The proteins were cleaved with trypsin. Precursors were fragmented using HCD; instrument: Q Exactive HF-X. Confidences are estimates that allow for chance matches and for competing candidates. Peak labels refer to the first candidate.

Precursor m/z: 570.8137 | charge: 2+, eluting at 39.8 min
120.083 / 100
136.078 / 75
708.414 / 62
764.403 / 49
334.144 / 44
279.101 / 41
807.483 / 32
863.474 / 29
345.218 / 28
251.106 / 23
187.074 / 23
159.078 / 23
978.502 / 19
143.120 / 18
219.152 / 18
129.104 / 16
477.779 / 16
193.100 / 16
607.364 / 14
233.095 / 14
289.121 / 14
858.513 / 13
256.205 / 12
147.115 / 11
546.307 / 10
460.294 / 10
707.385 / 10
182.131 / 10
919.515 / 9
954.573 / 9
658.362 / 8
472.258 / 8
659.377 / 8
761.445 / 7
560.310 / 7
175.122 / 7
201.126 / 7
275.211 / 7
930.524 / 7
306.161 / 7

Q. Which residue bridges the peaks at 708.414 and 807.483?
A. A residue mass of 99.068, that of valine (V), matches the observed gap of 99.069.

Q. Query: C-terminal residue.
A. The residue is lysine (K).

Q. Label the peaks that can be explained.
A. Imm-F 120.083 | y1-H2O 129.104 | y1 147.115 | a2 159.078 | b2 187.074 | int(VT) 201.126 | y2 275.211 | b3 334.144 | y4 460.294 | y8^2 477.779 | y5 607.364 | y6 708.414 | y7 807.483

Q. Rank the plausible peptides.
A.
- DAFVTFANKK	0.99
Further peaks fit a co-eluting peptide: YDVGFNTPTK (2+, m/z 571.29): b2 279.101 | y3 345.218 | y5 560.310 | y6 707.385 | y7 764.403 | y8 863.474 | y9 978.502